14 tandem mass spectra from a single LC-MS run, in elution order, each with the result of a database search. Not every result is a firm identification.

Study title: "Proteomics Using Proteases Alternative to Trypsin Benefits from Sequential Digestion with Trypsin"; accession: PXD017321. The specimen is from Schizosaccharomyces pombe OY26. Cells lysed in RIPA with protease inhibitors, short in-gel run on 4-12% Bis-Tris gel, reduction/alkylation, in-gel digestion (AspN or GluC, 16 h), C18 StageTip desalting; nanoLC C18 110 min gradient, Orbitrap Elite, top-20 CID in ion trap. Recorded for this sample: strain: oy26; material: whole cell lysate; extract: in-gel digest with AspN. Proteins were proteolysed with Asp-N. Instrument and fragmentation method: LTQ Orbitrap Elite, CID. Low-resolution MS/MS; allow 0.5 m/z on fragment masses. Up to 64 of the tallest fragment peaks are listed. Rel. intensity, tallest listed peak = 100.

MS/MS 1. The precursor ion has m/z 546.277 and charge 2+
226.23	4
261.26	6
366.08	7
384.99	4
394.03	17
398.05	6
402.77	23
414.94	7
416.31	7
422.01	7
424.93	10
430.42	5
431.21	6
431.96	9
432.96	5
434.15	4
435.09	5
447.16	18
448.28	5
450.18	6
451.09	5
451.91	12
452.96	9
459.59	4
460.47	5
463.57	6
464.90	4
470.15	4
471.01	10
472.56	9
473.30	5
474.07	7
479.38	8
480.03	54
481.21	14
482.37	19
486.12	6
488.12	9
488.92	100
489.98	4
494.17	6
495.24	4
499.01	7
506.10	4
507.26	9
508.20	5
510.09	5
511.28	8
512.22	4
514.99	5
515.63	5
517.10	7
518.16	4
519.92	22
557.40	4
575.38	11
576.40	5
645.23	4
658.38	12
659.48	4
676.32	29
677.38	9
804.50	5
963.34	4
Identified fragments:
y3 261.26
b4-H2O 398.05
y7++ 402.77
y4 447.16
y4 iso1 448.28
y9-H2O++ 480.03
y9++ 488.92
b5 517.10
y5 575.38
y5 iso1 576.40
b6 645.23
y6-H2O 658.38
y6 676.32
y6 iso1 677.38
y7 804.50
Shortlist:
#1 DGDKTKWGGK: very strong, 99%
Mods: none | Chemical formula: C47H74N14O16 | Monoisotopic mass: 1090.5407 Da | Matched intensity: 46% | Taxon: Schizosaccharomyces pombe

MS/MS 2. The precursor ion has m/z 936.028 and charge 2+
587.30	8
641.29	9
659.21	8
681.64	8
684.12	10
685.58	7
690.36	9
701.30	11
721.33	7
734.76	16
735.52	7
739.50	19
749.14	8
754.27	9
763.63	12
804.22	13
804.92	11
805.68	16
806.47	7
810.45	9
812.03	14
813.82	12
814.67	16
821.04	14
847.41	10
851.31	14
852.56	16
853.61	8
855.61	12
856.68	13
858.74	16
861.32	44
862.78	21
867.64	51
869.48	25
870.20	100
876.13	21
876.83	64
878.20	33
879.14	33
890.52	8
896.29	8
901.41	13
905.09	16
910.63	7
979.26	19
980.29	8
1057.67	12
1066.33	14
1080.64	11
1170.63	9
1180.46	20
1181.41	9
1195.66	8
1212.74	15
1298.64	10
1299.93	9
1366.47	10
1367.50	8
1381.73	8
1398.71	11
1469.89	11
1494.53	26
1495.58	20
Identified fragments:
b5-H2O 641.29
b5 659.21
b13++ 685.58
y7 701.30
y8 or y16++ 814.67
b17++ 870.20
b8 901.41
b10 1057.67
b11 1170.63
y13-NH3 1195.66
y13 1212.74
b12 1298.64
y14-NH3 1381.73
y14 1398.71
Shortlist:
#1 DKTKWGGKGVLKAVGNVN: very strong, 99%
Mods: none | Chemical formula: C83H139N25O24 | Monoisotopic mass: 1870.0425 Da | Matched intensity: 23% | Taxon: Schizosaccharomyces pombe

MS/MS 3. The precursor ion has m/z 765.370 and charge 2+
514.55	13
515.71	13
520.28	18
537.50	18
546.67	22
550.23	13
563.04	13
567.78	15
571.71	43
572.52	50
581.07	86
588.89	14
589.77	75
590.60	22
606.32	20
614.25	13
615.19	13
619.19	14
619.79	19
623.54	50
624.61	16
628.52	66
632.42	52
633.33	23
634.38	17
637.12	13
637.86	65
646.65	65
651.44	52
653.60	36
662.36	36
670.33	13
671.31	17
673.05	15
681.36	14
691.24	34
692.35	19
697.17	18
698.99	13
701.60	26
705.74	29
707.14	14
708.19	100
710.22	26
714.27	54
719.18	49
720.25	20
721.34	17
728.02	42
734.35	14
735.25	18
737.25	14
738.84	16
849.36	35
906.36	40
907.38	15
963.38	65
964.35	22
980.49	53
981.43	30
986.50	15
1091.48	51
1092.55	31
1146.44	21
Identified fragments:
b4 520.28
y5-NH3 550.23
y6-H2O 606.32
y7 681.36
b6 691.24
b6 iso1 692.35
b8 849.36
b9 906.36
b9 iso1 907.38
b10 963.38
b10 iso1 964.35
b11 1091.48
b11 iso1 1092.55
Shortlist:
#1 DFTRGNGTGGKSIYG: very strong, 99%
Mods: none | Chemical formula: C65H100N20O23 | Monoisotopic mass: 1528.7270 Da | Matched intensity: 19% | Taxon: Schizosaccharomyces pombe

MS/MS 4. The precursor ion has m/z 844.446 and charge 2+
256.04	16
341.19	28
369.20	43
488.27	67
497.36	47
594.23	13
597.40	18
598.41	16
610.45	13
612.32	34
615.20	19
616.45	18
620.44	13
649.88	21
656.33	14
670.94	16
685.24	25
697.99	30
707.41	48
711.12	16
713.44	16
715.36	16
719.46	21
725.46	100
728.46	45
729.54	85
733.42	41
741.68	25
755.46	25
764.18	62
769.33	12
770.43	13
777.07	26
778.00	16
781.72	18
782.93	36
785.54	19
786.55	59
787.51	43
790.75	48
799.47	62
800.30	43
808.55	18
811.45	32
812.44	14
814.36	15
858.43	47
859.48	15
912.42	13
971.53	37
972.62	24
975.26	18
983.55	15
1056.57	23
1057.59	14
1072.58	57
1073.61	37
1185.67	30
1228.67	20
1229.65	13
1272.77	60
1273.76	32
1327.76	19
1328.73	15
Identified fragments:
b6-H2O 597.40
b6 615.20
b14++ 728.46
y15++ 729.54
y8-NH3 770.43
y16++ 786.55
b16++ 799.47
b8-H2O 811.45
y9 858.43
y9 iso1 859.48
y10 971.53
y10 iso1 972.62
b10 1056.57
b10 iso1 1057.59
y11 1072.58
y11 iso1 1073.61
y12 1185.67
b12 1228.67
b12 iso1 1229.65
y13 1272.77
y13 iso1 1273.76
b13 1327.76
b13 iso1 1328.73
Shortlist:
#1 DNGKSITLARGDVQAAA picked at isotope +1: very strong, 99%
Mods: none | Chemical formula: C69H119N23O26 | Monoisotopic mass: 1685.8697 Da | Matched intensity: 40% | Taxon: Schizosaccharomyces pombe

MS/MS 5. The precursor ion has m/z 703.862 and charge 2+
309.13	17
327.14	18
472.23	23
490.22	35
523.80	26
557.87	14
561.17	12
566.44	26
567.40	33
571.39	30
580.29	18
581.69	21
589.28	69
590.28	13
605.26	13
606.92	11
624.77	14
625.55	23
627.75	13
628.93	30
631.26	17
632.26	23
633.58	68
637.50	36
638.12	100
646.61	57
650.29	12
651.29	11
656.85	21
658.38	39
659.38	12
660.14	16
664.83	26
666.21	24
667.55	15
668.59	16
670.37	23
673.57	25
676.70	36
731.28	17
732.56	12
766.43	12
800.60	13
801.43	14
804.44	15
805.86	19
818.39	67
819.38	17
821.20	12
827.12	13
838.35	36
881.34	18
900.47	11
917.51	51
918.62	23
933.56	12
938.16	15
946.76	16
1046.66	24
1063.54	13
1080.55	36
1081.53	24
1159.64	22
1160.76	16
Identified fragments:
b3-H2O 309.13
b3 327.14
b4-H2O 472.23
b4 490.22
b5 589.28
b5 iso1 590.28
y11++ 633.58
b11++ 638.12
b6-H2O 658.38
b6-H2O iso1 659.38
y6 731.28
y7-NH3 801.43
b7 804.44
y7 818.39
y7 iso1 819.38
y8-NH3 900.47
y8 917.51
y8 iso1 918.62
b8 933.56
b9 1046.66
y9-NH3 1063.54
y9 1080.55
y9 iso1 1081.53
b10 1159.64
b10 iso1 1160.76
Shortlist:
#1 (+26)-DGKYVSKELIDN: moderate, 80%

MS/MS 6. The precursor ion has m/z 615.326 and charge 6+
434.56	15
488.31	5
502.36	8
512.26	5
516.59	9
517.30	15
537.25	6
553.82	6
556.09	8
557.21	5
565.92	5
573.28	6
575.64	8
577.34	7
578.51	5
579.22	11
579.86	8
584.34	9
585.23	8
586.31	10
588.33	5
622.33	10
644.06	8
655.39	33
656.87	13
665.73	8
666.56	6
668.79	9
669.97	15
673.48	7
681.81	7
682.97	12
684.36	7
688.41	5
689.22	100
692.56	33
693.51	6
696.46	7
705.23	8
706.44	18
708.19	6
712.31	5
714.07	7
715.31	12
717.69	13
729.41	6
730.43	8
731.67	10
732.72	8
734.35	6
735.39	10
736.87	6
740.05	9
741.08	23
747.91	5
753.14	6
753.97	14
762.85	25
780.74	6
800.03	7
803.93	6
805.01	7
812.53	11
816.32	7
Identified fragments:
y4 502.36
y5-NH3 584.34
b5 586.31
y16+++ 655.39
y6 730.43
y12++ 740.05
Shortlist:
#1 DNNEIIRKWAPEGVTVEKKNC(cam)LSHHEVLTRL picked at isotope +1: weak, 40%
#2 DN(deam)NEIIRKWAPEGVTVEKKNC(cam)LSHHEVLTRL: very weak, 30%
#3 DNN(deam)EIIRKWAPEGVTVEKKNC(cam)LSHHEVLTRL: very weak, 25%
A deamidated peptide is hard to tell from a heavier isotope of the unmodified one.
Taxon: Schizosaccharomyces pombe

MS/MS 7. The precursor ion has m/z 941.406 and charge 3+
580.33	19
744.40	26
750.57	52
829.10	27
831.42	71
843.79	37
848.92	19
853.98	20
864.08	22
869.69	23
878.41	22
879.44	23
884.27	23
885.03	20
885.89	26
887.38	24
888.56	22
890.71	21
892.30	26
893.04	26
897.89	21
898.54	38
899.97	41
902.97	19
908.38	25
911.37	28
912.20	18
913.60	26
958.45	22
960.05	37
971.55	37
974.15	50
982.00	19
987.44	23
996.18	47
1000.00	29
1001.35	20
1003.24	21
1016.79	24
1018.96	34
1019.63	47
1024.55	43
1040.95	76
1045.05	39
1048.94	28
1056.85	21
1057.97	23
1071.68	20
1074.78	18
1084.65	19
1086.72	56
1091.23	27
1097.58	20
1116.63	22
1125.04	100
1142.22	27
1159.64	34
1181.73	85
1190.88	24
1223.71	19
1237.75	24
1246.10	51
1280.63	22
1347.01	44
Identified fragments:
y7 831.42
b18++ 996.18
y19++ 1097.58
b21++ 1159.64
Shortlist:
#1 DANVVEQSEKTTEDADEEPETEENL picked at isotope +1: moderate, 80%

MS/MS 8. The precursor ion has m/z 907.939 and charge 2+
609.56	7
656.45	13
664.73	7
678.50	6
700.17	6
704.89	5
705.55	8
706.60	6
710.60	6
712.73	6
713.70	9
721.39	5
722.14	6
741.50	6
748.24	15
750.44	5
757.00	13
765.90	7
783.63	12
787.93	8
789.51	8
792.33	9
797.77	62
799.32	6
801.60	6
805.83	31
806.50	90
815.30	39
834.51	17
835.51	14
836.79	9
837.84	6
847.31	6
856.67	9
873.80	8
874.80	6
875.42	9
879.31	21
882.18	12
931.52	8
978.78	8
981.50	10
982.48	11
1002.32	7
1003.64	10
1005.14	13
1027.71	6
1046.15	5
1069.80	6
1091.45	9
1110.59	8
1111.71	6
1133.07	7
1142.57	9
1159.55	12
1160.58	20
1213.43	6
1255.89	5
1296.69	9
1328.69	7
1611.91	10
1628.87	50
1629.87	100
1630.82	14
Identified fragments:
y6 656.45
b6 705.55
a7 806.50
b14++ 815.30
b7 834.51
b8 931.52
y9 981.50
b9-H2O 1027.71
y10 1110.59
y10 iso1 1111.71
b10-NH3 1142.57
b10 1159.55
b14-NH3 1611.91
b14 1628.87
Shortlist:
#1 DIQYGKEPNNPWSVPA: strong, 85%
Mods: none | Chemical formula: C82H119N21O26 | Monoisotopic mass: 1813.8635 Da | Matched intensity: 33% | Taxon: Schizosaccharomyces pombe

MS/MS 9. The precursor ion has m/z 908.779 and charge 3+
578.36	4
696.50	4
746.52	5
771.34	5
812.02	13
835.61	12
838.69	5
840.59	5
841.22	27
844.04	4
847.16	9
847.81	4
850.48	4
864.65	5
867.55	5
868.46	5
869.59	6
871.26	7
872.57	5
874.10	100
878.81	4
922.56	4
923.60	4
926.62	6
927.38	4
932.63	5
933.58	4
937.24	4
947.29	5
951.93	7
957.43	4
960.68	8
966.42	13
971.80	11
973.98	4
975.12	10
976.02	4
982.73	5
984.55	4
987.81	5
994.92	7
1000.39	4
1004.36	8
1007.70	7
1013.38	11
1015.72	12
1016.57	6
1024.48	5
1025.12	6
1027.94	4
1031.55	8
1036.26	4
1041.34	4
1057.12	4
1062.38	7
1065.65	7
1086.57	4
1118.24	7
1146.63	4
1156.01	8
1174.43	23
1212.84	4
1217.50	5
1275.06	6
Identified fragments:
b5 578.36
b24+++ 874.10
y18-H2O++ or y18-NH3++ 966.42
y18++ 975.12
y10-H2O 1013.38
y19-H2O++ 1015.72
y10 1031.55
b21++ 1174.43
Shortlist:
#1 DAPMYVVGVNEEKFNPSEKVISNAS: strong, 90%
Mods: none | Chemical formula: C119H186N30O41S | Monoisotopic mass: 2723.3112 Da | Matched intensity: 35% | Taxon: Schizosaccharomyces pombe

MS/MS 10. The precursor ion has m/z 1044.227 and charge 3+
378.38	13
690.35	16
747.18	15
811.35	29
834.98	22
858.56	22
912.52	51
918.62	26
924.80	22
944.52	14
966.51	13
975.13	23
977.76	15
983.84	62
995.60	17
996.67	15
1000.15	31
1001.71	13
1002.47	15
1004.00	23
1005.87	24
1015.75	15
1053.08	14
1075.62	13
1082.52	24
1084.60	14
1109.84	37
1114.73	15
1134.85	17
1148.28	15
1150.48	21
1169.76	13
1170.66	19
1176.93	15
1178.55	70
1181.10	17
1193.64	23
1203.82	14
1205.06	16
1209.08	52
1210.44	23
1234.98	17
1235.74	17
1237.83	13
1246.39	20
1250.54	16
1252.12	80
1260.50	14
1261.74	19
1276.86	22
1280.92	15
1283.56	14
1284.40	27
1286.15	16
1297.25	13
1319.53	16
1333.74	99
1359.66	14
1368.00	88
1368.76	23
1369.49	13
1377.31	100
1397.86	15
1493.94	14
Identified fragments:
y3 378.38
b13++ or a7 690.35
b14++ 747.18
y7 912.52
b27+++ 983.84
b19++ 1004.00
b21++ 1109.84
b22-H2O++ 1169.76
b22++ 1178.55
b23++ 1252.12
y23++ 1286.15
b24++ 1333.74
b25++ 1377.31
y12 1397.86
Shortlist:
#1 DTLETASLAHRLALKLN(deam)TGVLHFYSPVY: weak, 55%
#2 DTLETASLAHR(cit)LALKLNTGVLHFYSPVY: very weak, 10%
The peaks do not settle the modification site.

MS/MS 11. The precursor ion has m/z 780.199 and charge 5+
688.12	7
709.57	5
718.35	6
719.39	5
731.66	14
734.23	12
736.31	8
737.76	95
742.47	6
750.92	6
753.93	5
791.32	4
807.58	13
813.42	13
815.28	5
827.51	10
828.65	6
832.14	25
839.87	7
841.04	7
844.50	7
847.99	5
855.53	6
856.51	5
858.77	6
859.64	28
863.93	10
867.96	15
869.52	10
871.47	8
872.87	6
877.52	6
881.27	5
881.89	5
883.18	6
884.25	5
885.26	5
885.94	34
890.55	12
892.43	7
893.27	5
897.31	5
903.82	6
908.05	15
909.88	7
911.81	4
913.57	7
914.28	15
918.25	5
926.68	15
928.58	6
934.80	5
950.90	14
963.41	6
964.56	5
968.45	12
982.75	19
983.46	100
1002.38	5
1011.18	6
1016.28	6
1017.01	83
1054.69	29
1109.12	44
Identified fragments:
b6 736.31
y15++ 968.45
y25+++ 1017.01
Shortlist:
#1 DEISQYITPEDSVLLEKLENIYVERFNEKEPR picked at isotope +1: strong, 85%
Mods: none | Chemical formula: C173H271N43O59 | Monoisotopic mass: 3894.9527 Da | Matched intensity: 12% | Taxon: Schizosaccharomyces pombe

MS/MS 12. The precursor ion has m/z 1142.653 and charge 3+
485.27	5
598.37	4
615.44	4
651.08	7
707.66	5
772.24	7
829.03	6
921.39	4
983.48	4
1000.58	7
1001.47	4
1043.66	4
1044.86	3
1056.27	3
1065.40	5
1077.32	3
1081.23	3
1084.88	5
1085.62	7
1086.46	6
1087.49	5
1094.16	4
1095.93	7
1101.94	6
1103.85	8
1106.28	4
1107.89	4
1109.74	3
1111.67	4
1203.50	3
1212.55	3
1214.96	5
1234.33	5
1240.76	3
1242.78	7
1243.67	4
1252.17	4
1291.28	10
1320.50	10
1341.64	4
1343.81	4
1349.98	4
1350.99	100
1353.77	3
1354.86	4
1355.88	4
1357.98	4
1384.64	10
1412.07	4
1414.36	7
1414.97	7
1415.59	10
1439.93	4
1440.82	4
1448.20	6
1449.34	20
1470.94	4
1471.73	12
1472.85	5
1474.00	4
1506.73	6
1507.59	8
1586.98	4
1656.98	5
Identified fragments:
b5 485.27
b6 598.37
y9 1000.58
y9 iso1 1001.47
b21++ 1106.28
y23++ 1252.17
y12 1343.81
y26++ 1414.36
y27++ 1470.94
y15 1656.98
Shortlist:
#1 DAQVALKPVVHAALEILALEELTGRKEPTVIT picked at isotope +1: very strong, 99%
Mods: none | Chemical formula: C154H262N40O47 | Monoisotopic mass: 3423.9341 Da | Matched intensity: 11% | Taxon: Schizosaccharomyces pombe

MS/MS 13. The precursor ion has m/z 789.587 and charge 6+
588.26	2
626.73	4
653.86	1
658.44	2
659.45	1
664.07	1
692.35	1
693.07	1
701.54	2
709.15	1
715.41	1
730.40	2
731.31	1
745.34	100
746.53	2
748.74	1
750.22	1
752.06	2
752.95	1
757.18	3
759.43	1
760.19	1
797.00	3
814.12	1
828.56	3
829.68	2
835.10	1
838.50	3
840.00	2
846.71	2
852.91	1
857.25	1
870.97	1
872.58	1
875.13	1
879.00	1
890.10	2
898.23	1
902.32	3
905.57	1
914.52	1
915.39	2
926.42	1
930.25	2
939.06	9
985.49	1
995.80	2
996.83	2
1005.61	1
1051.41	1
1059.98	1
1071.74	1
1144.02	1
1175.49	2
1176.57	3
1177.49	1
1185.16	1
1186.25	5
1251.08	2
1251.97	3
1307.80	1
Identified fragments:
b21+++ 797.00
y16++ 995.80
Shortlist:
#1 DIDMSKRAGELTTEELERIVTIIQNPSQFKIPSWFLNRQK picked at isotope +1: very weak, 35%
#2 DIDMSKRAGELTTEELERIVTIIQNPSQ(deam)FKIPSWFLNRQK: very weak, 20%
#3 DIDMSKRAGELTTEELERIVTIIQNPSQFKIPSWFLN(deam)RQK: very weak, 10%
#4 DIDMSKRAGELTTEELERIVTIIQNPSQFKIPSWFLNRQ(deam)K: very weak, 5%

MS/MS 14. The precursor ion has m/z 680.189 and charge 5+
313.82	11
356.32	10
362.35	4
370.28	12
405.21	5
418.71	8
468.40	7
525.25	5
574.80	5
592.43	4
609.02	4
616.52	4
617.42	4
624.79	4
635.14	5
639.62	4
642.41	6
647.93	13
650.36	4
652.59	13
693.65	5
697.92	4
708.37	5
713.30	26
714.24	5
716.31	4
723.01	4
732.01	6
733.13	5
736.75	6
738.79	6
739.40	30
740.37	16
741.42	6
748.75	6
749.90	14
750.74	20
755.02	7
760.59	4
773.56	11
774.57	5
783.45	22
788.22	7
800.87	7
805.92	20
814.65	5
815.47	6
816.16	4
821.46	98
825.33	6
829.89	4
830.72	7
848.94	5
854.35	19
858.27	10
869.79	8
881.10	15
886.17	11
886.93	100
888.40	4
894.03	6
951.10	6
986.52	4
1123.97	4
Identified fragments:
b5++ 313.82
b6++ 370.28
y12++ 713.30
b6 739.40
b6 iso1 740.37
b13++ 773.56
y20+++ 783.45
y14++ 805.92
y22+++ 854.35
y15++ 869.79
y23+++ 886.93
b15++ 894.03
b17++ 986.52
Shortlist:
#1 DARWPLPVNVQRIIQNALQIFHLEAKKPT picked at isotope +1: strong, 90%
Mods: none | Chemical formula: C156H251N45O40 | Monoisotopic mass: 3394.8990 Da | Matched intensity: 40% | Taxon: Schizosaccharomyces pombe